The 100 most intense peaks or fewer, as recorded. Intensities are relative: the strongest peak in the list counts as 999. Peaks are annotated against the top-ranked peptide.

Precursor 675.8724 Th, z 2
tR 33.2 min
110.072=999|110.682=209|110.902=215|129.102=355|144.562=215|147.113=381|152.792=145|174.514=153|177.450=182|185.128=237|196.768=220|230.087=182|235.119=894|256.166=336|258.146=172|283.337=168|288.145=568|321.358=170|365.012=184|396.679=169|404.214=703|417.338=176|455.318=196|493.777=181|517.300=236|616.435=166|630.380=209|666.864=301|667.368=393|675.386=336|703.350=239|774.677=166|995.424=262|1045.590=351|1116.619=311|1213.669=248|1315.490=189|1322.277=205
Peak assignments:
y1 +K 147.113
y4 +GAE 404.214
y5 +L 517.300
y6 +I 630.380
y10 1045.590
y11 +A 1116.619
y12 +P 1213.669
b2 +HP 235.119
y1-H2O 129.102
y2-H2O 258.146
b3-H2O 288.145
b7-H2O 703.350
b10-H2O^2+ 493.777
prec-H2O^2+ 666.864
prec-NH3^2+ 667.368
imm(H) 110.072
Likeliest peptide: HPASTVQILGAEK (near certain)
PTMs: none | Theoretical neutral mass: 1349.7303 Da | Precursor error: -0.0 ppm | Bonds covered: 7 of 12 | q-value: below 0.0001 | Source protein: Nucleolar protein 58 (nop58, A0A8C4H7H3) | Protein positions: 312-324 | Protein's organism: Dicentrarchus labrax | Neutral mass: 1349.730 Da | Residues whose order the peaks leave open: S4-Q7, G10-E12

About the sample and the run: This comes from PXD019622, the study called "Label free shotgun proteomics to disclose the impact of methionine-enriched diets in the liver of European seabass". Sample: Dicentrarchus labrax. Sample details: material: liver; time: 85 days of feeding. Digestion protease: trypsin. MS used: Q Exactive.